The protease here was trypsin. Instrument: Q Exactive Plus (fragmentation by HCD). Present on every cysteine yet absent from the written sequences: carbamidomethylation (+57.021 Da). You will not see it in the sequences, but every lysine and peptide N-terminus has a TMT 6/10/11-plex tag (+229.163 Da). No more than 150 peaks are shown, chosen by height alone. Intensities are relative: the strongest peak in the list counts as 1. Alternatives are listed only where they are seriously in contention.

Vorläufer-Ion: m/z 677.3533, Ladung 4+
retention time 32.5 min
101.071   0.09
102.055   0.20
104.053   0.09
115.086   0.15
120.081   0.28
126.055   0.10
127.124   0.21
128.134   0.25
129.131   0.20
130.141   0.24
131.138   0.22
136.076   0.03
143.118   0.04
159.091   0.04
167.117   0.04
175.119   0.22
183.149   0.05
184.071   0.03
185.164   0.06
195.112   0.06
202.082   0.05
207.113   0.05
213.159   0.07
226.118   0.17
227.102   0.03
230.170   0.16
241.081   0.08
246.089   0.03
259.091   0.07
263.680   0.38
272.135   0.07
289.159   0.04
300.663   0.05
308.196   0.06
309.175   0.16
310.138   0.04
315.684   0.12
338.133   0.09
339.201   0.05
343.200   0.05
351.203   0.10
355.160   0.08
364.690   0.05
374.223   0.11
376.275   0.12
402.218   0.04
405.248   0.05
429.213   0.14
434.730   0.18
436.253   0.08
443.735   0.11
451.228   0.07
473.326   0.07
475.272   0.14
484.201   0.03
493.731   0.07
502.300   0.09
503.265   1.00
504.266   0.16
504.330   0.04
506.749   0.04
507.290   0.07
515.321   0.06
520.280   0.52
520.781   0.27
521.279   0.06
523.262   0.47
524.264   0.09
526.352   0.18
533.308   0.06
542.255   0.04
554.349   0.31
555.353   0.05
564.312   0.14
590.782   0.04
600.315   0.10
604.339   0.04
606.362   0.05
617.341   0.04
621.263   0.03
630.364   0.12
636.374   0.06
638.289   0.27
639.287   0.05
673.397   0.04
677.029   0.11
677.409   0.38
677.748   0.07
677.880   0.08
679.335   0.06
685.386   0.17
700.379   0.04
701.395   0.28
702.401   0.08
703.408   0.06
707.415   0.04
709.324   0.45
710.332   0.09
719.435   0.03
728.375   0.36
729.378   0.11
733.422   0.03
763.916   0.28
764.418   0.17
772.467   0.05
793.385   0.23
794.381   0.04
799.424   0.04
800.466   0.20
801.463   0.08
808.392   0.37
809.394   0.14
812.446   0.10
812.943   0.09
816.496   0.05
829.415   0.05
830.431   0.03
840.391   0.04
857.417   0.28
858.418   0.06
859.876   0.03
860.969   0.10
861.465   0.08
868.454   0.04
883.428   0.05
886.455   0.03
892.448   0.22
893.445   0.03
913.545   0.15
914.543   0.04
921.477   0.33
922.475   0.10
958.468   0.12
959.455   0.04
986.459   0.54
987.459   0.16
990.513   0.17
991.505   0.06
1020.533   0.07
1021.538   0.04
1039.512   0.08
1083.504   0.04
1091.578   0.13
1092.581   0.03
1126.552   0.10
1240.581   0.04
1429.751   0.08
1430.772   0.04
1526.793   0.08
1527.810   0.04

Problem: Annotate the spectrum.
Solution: 503.265 b3+, 986.459 b7+, 523.262 y4+, 709.324 y6+, 808.392 y7+, 728.375 b5+, 921.477 y8+, 763.916 y14++, 120.081 F immonium, 857.417 b6+, 638.289 y5+, 128.134 tag reporter, 130.141 tag reporter, 175.119 y1+, 131.138 tag reporter, 127.124 tag reporter, 129.131 tag reporter, 102.055 E immonium, 764.418 y14++ M+1, 226.118 internal PQ, 230.170 whole tag, 987.459 b7+ M+1, 504.266 b3+ M+1, 475.272 a3+, 809.394 y7+ M+1, 1091.578 y10+, 958.468 a7+, 729.378 b5+ M+1, 374.223 b2+, 922.475 y8+ M+1, 860.969 y16++, 812.446 y15++, 600.315 b4+, 710.332 y6+ M+1, 101.071 Q immonium, 812.943 y15++ M+1, 502.300 internal PPPPL, 524.264 y4+ M+1, 436.253 internal PPLQ, 355.160 y6++, 861.465 y16++ M+1, 241.081 internal EE-H2O, 1020.533 y9+, 213.159 internal VL, 259.091 internal EE, 507.290 internal PPLQA, 272.135 y2-NH3+, 185.164 internal VL-CO, 195.112 internal PP, 533.308 internal PPPLQ, 858.418 b6+ M+1, 308.196 internal PPL, 639.287 y5+ M+1, 606.362 internal PPLQAV, 405.248 internal PPPL, 339.201 internal PLQ, 1021.538 y9+ M+1, 700.379 a5+, 1083.504 b8+, 840.391 b6-NH3+, 167.117 internal PP-CO, 289.159 y2+, 604.339 internal PPPLQA, 227.102 internal EP, 484.201 internal EPQE, 1092.581 y10+ M+1, 621.263 y5-NH3+

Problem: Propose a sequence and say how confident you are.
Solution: GSEPQEEPPPPLQAVLVADSFNR (99%)

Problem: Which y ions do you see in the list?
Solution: y1, y2, y4, y5, y6, y7, y8, y9, y10, y14, y15 and y16.

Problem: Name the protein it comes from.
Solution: Translation initiation factor eIF2B subunit epsilon (EIF2B5, A0A8V0ZAC0), residues 18 to 40.

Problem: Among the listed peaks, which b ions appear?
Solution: b2, b3, b4, b5, b6, b7 and b8.